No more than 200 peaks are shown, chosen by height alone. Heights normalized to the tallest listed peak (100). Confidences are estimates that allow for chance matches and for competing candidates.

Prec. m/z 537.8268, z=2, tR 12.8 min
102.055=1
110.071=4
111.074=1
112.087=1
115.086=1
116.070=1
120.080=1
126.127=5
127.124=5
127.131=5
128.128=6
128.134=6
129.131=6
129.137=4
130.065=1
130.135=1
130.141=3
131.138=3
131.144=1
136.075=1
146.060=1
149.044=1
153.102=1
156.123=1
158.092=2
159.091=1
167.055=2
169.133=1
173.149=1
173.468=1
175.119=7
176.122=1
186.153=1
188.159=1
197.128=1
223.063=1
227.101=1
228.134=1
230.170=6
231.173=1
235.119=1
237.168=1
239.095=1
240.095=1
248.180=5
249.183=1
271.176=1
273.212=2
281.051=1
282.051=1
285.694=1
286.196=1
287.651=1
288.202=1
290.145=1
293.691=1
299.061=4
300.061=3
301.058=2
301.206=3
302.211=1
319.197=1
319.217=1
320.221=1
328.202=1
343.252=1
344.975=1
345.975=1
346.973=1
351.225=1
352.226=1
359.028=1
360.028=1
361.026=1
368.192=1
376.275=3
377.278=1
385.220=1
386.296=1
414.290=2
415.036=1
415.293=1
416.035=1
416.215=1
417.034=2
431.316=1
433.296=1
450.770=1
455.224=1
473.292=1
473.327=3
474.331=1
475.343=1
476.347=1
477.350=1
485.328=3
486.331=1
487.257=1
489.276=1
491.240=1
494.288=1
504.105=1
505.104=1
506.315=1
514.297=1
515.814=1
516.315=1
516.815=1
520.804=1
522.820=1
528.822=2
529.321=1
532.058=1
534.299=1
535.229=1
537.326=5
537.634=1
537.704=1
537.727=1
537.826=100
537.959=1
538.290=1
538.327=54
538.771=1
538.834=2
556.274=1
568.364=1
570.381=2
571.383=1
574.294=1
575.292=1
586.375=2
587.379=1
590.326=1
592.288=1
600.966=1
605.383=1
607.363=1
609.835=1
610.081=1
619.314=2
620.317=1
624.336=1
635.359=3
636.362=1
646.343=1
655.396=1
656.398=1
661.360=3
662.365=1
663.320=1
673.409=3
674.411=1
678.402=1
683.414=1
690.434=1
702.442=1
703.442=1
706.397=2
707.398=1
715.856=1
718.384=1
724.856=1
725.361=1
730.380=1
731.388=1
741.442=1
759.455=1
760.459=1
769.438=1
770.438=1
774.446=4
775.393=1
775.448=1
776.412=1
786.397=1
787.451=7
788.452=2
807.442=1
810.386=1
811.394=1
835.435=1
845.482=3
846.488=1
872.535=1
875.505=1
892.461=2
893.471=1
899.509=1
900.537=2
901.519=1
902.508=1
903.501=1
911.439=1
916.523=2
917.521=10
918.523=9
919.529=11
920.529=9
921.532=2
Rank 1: (tmt)-AIATSNLR
Probability: 99%
Not ruled out: none close
Modifications: a TMT 6/10/11-plex tag on the N-terminus
Molecular formula: C43[13C]4H84N13[15N]O14
Bond coverage: 7 of 7
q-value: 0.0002
Stretches of unproven order: none
Annotation: 112.087 (imm. R-NH3); 126.127 (reporter ion); 127.124 (reporter ion); 127.131 (reporter ion); 128.128 (reporter ion); 128.134 (reporter ion); 129.131 (reporter ion); 129.137 (reporter ion); 130.135 (reporter ion); 130.141 (reporter ion); 131.138 (reporter ion); 131.144 (reporter ion); 158.092 (y1-NH3); 175.119 (y1); 176.122 (y1+i); 230.170 (intact tag); 231.173 (intact tag+i); 271.176 (y2-NH3); 273.212 (a1); 288.202 (y2); 301.206 (b1); 302.211 (b1+i); 385.220 (y3-NH3); 386.296 (a2); 414.290 (b2); 415.293 (b2+i); 416.215 (internal-TSNL); 485.328 (b3); 486.331 (b3+i); 489.276 (y4); 528.822 (prec-H2O^2); 529.321 (prec-H2O^2+i); 537.826 (prec^2); 538.327 (prec^2+i); 538.834 (prec^2+2i); 568.364 (b4-H2O); 586.375 (b4); 587.379 (b4+i); 590.326 (y5); 655.396 (b5-H2O); 656.398 (b5-H2O+i); 661.360 (y6); 662.365 (y6+i); 673.409 (b5); 674.411 (b5+i); 759.455 (a6); 760.459 (a6+i); 769.438 (b6-H2O); 770.438 (b6-H2O+i); 774.446 (y7); 775.448 (y7+i); 787.451 (b6); 788.452 (b6+i); 872.535 (a7); 900.537 (b7)

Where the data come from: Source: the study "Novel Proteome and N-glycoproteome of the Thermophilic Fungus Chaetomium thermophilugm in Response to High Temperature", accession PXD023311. Sample source (organism): Thermochaetoides thermophila. Sample conditions: strain: CGMCC 3.17990; material: mycelium; medium: CCM medium; time: 3 days growth; temperature: 30, 50 and 55 °C mixed in one TMT set; fraction: 3. The protein sample was treated with trypsin for digestion. Tandem mass spectra were obtained on Q Exactive Plus by means of HCD fragmentation.